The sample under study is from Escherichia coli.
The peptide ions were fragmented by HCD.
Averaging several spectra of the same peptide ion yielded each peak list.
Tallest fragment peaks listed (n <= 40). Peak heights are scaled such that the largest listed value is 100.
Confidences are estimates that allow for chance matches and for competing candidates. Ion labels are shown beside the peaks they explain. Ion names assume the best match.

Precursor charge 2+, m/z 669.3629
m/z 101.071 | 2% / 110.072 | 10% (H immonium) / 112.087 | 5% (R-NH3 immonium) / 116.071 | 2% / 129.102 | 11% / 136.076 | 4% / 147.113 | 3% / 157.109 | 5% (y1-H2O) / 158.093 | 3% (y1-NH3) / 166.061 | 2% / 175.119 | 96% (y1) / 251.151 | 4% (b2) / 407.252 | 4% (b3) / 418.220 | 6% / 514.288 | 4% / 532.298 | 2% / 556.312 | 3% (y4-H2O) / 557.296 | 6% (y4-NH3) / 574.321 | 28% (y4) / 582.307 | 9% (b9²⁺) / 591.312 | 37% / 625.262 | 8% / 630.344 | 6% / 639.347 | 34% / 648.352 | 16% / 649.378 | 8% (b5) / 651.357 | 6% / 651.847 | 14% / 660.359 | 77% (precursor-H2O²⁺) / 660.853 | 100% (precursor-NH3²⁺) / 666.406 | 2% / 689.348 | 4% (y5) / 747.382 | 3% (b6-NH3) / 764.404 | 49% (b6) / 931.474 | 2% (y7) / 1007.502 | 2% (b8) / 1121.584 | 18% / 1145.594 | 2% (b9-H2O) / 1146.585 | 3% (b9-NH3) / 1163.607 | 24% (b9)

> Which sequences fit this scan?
{"IHRLEDWGRR": "near certain, 99%"}

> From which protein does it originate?
Small ribosomal subunit protein bS6 (rpsF, P02358), residues 36 to 45.

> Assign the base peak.
m/z 660.853: precursor-NH3²⁺, the whole peptide after loss of ammonia.

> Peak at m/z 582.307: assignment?
m/z 582.307 is labelled b9²⁺, which refers to the first 9 residues (IHRLEDWGR), charge 2+.

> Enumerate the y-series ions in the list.
y1, y4, y5 and y7.